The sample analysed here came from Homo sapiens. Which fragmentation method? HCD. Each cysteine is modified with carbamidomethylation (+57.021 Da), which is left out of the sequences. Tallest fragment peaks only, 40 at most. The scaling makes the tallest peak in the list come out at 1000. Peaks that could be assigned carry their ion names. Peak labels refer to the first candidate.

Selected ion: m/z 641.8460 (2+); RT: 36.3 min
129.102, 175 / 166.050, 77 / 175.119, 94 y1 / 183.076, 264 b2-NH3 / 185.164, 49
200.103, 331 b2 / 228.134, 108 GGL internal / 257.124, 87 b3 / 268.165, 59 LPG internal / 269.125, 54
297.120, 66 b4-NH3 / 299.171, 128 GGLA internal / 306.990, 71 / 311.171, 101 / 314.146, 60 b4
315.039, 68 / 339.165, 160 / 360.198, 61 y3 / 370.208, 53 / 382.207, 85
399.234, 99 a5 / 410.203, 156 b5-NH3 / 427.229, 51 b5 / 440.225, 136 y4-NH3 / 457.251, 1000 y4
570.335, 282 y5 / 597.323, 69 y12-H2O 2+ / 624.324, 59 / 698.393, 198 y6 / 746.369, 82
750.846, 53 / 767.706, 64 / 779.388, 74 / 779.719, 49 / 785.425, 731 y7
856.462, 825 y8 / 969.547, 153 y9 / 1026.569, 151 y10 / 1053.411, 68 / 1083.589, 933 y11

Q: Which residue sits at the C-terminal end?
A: R = arginine.

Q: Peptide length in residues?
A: It has 13 residues.

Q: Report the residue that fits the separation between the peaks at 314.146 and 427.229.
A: The two peaks differ by 113.083; this matches leucine or isoleucine (L/I), residue mass 113.084.

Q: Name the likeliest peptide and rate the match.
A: AQGGLASQLPGQR [99%]

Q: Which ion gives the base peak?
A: The peak at m/z 457.251 is the ion y4, which here means the last 4 residues (PGQR), charge 1+.